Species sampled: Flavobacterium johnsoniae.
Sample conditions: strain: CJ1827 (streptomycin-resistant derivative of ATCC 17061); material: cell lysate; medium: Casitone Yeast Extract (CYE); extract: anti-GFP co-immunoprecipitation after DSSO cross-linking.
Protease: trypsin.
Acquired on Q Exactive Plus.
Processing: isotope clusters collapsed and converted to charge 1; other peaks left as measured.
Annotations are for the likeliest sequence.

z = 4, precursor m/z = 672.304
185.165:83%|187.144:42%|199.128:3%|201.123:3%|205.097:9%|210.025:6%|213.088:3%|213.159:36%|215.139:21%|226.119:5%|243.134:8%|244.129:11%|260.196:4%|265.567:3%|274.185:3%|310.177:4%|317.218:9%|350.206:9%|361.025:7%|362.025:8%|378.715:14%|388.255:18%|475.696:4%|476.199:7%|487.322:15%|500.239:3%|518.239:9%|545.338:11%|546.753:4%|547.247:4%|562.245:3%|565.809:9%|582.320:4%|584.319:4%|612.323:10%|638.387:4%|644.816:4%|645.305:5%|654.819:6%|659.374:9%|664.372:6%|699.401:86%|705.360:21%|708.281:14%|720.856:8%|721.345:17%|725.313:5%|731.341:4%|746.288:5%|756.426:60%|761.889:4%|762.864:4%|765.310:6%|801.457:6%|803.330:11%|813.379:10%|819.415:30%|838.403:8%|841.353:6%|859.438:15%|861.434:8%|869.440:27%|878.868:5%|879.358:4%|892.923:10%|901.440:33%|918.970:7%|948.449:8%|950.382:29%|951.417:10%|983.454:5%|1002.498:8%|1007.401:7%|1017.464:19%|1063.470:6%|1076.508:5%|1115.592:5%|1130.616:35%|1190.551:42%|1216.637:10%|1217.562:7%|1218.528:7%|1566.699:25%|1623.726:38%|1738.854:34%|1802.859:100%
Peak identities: 699.401 = y7+ | 1623.726 = y14+ | 950.382 = b10+ | 388.255 = y4+ | 487.322 = y5+ | 859.438 = y8+ | 317.218 = y3+ | 350.206 = y7++ | 205.097 = b2+ | 1063.470 = b11+ | 983.454 = y18++ | 878.868 = b16++ | 260.196 = y2+ | 475.696 = b10++ | 644.816 = y12++
Interpretation: FGGKDTDGDGIYD[Carbamidomethyl]KDDAC[Carbamidomethyl]PDVAGLK [0.15]; else FGGKDTDGDGIYDKDD[Carbamidomethyl]AC[Carbamidomethyl]PDVAGLK [0.15]; else FGGKDTDGDGIYDKD[Carbamidomethyl]DAC[Carbamidomethyl]PDVAGLK [0.10]; else FGGKD[Carbamidomethyl]TDGDGIYDKDDAC[Carbamidomethyl]PDVAGLK [0.10]
Too few site-determining ions to place the modification firmly.
Measured neutral mass: 2685.187 Da